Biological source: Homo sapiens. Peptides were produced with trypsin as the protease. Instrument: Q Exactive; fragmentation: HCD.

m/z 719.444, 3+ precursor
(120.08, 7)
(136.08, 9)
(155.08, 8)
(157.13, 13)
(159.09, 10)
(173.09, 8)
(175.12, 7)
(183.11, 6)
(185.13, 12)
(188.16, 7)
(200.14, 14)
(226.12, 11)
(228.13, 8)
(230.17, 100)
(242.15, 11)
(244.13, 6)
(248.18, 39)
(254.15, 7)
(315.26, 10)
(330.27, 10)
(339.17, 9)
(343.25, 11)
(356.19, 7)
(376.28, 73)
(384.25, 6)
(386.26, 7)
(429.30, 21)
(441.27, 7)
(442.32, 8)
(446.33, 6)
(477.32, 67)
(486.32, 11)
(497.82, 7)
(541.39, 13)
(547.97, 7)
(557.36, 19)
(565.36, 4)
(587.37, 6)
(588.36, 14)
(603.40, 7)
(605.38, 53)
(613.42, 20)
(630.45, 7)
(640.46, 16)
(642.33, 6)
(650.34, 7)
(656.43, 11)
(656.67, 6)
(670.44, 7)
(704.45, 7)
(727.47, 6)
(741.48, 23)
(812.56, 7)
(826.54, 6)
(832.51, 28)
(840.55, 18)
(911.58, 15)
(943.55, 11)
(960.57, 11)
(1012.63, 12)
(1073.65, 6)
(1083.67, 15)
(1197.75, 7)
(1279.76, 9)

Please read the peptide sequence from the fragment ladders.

From precursor m/z 719.444 and charge 3+, the neutral mass comes to 2155.310 Da.

With water plus a proton (19.018) as the starting point, the y ladder from the C-terminus reads:
y1 376.28: +357.26 = K(+229.16)
y2 477.32: +101.04 = T
y3 605.38: +128.06 = Q
y5 832.51: +227.13 = tentatively A + R, or L/I + N, or Q + V, order unknown
y6 960.57: +128.06 = Q
y7 1073.65: +113.08 = L/I
Last y ion to whole peptide (MH+): 1082.67 = an unresolved gap

b series, read from the N-terminus, beginning at a proton (1.007):
b2 185.13: +184.12 = tentatively A + L/I, order unknown
b4 613.42: +428.29 = tentatively A + K(+229.16), order unknown
b5 741.48: +128.06 = Q
b6 840.55: +99.07 = V
b7 911.58: +71.03 = A
b8 1012.63: +101.05 = T
b9 1083.67: +71.04 = A

So far the sequence reads <gap 184.12><gap 428.29>QVATALQ<gap 227.13>QTK[+229.1629], with masses in place of the unread parts. Read L as L or I.

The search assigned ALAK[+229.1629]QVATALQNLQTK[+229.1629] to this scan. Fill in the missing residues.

The gap of 184.12 is AL, calculated 184.121.
The gap of 428.29 is AK[+229.1629], calculated 428.295.
The gap of 227.13 is NL, calculated 227.127.
The whole peptide comes to 2155.309 Da, against 2155.310 measured.

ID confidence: 99%
Ion assignments: int. AT-H2O (155.08), a2 (157.13), int. AT (173.09), b2 (185.13), int. QV-CO (200.14), int. ATA-H2O (226.12), int. QV (228.13), cleaved tag (230.17), int. LQ (242.15), int. ATA (244.13), int. LQN (356.19), y1 (376.28), int. AK[+229.1629] (429.30), y2 (477.32), int. K[+229.1629]Q (486.32), b8-H2O++ (497.82), int. AK[+229.1629]Q (557.36), y3-H2O (587.37), y3-NH3 (588.36), y3 (605.38), b4 (613.42), int. AK[+229.1629]QV (656.43), int. LAK[+229.1629]Q (670.44), b5 (741.48), a6 (812.56), y5 (832.51), b6 (840.55), b7 (911.58), y6-NH3 (943.55), y6 (960.57), b8 (1012.63), y7 (1073.65), b9 (1083.67)